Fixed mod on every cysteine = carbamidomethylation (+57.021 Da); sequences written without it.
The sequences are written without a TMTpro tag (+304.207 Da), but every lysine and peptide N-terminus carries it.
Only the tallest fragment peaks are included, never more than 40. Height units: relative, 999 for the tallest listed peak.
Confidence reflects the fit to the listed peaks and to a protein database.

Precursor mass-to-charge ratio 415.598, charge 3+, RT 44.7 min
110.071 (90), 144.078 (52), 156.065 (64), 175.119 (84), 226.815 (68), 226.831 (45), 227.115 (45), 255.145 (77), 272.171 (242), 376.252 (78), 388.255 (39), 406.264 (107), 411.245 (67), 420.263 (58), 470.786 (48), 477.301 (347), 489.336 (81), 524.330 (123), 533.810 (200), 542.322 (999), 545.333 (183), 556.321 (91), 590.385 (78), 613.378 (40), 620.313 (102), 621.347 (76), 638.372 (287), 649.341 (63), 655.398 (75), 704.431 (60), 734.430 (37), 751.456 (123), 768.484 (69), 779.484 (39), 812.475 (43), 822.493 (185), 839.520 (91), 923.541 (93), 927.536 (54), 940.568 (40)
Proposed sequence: TALNLRPR (99%)
Modifications: only the fixed ones
Monoisotopic mass: 1243.7685 Da
Protein's organism: Bdellovibrio bacteriovorus
Measured neutral mass: 1243.772 Da
Assigned peaks:
y1	175.119
y2	272.171
y5	655.398
y6	768.484
y7	839.520
y7++	420.263
b1	406.264
b2	477.301
b3	590.385
b4	704.431
y2-NH3	255.145
y3-NH3	411.245
y4-NH3	524.330
y5-NH3	638.372
y6-NH3	751.456
y7-NH3	822.493

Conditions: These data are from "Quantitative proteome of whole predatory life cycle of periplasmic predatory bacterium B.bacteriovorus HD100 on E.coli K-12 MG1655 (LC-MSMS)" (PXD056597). Organism of origin: Bdellovibrio bacteriovorus HD100. The sample: strain: HD100 and K-12 MG1655; material: cell pellet; genotype: wild type; medium: Ca/HEPES buffer. Digestion of the proteins employed trypsin. Acquired on Orbitrap Fusion Lumos.